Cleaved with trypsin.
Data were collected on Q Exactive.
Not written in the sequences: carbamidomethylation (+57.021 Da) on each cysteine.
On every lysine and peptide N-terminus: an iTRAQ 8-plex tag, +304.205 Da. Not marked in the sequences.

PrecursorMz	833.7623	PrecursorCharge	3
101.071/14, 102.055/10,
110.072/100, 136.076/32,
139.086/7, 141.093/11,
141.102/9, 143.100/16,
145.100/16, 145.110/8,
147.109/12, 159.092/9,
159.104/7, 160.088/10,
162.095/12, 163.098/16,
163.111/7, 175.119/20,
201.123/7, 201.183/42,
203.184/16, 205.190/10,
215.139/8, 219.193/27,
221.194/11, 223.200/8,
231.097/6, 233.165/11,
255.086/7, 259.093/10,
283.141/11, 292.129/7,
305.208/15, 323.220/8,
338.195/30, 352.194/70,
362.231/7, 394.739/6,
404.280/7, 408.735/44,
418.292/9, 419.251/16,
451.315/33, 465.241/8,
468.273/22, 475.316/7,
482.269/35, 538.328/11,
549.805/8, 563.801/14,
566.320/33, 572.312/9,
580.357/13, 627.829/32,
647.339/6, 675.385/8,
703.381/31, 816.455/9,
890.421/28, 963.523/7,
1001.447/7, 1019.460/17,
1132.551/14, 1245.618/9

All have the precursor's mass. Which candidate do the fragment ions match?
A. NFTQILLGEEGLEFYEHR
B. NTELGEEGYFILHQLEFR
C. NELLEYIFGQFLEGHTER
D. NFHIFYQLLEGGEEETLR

Answer: D

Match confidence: confident
Assignments:
mz,ion
175.12,y(1)
647.34,y(5)
890.42,y(8)
1019.46,y(9)
1132.55,y(10)
1245.62,y(11)
419.25,b(1)
566.32,b(2)
703.38,b(3)
352.19,b(3)^2
816.46,b(4)
408.74,b(4)^2
963.52,b(5)
482.27,b(5)^2
563.80,b(6)^2
627.83,b(7)^2
1001.45,y(9)-H2O
538.33,a(2)
675.39,a(3)
215.14,TL internal
231.10,ET internal
259.09,EE internal
292.13,YQ internal
101.07,immonium Q
102.06,immonium E
110.07,immonium H
136.08,immonium Y